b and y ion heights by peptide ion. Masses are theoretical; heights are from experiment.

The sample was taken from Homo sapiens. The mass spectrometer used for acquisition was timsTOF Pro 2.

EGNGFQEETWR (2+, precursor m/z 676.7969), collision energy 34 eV
[
361.198 ... 0.94 y2
462.246 ... 0.74 y3
505.204 ... 0.99 b5
591.289 ... 0.74 y4
720.331 ... 0.91 y5
762.305 ... 0.36 b7
848.390 ... 0.97 y6
995.458 ... 1.00 y7
1052.480 ... 0.51 y8
1166.522 ... 0.19 y9
]

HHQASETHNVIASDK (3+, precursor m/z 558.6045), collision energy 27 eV
[
349.172 ... 1.00 y3
403.184 ... 0.37 b3
442.235 ... 0.52 y8++
464.705 ... 0.50 b8++
700.344 ... 0.30 y13++
764.350 ... 0.47 b14++
768.874 ... 0.49 y14++
791.343 ... 0.51 b7
]

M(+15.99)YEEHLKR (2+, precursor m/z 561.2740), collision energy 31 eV
[
303.214 ... 0.65 y2
311.106 ... 0.80 b2
416.298 ... 1.00 y3
440.149 ... 0.86 b3
553.357 ... 0.53 y4
682.399 ... 0.93 y5
706.250 ... 0.75 b5
811.442 ... 0.44 y6
947.429 ... 0.61 b7
974.505 ... 0.67 y7
]

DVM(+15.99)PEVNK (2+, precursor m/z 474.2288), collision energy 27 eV
[
360.224 ... 0.73 y3
362.138 ... 0.71 b3
489.267 ... 0.05 y4
586.320 ... 1.00 y5
733.355 ... 0.53 y6
]

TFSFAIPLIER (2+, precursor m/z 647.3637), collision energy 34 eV
[
249.123 ... 0.56 b2
336.155 ... 0.69 b3
483.224 ... 1.00 b4
554.261 ... 0.35 b5
627.382 ... 0.94 y5
667.345 ... 0.11 b6
740.466 ... 0.57 y6
811.504 ... 0.38 y7
958.572 ... 0.41 y8
1045.604 ... 0.87 y9
]

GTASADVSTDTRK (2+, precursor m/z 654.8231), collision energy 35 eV
[
388.183 ... 0.61 b5
404.262 ... 0.51 y3
503.210 ... 0.37 b6
620.336 ... 0.60 y5
707.368 ... 1.00 y6
806.437 ... 0.19 y7
921.464 ... 0.26 y8
992.501 ... 0.53 y9
1079.533 ... 0.42 y10
]

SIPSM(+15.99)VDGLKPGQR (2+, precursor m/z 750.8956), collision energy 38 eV
[
457.252 ... 0.79 y4
585.347 ... 0.99 y5
755.452 ... 0.86 y7
870.479 ... 0.98 y8
1116.583 ... 1.00 y10
1300.668 ... 0.68 y12
]

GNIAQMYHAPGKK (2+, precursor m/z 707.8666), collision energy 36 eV
[
429.282 ... 0.52 y4
778.355 ... 0.11 b7
800.441 ... 1.00 y7
931.482 ... 0.71 y8
1059.540 ... 0.23 y9
]

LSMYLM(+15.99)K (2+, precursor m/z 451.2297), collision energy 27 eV
[
294.148 ... 1.00 y2
407.232 ... 0.62 y3
570.296 ... 0.65 y4
701.336 ... 0.62 y5
788.368 ... 0.62 y6
]

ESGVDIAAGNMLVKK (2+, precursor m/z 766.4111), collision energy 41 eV
[
374.276 ... 1.00 y3
488.199 ... 0.95 b5
789.465 ... 0.65 y7
931.539 ... 0.67 y9
1159.650 ... 0.66 y11
]

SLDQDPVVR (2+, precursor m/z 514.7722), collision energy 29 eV
[
201.123 ... 0.43 b2
373.256 ... 0.57 y3
470.309 ... 0.88 y4
559.236 ... 0.39 b5
585.336 ... 0.33 y5
713.394 ... 1.00 y6
828.421 ... 0.88 y7
941.505 ... 0.35 y8
]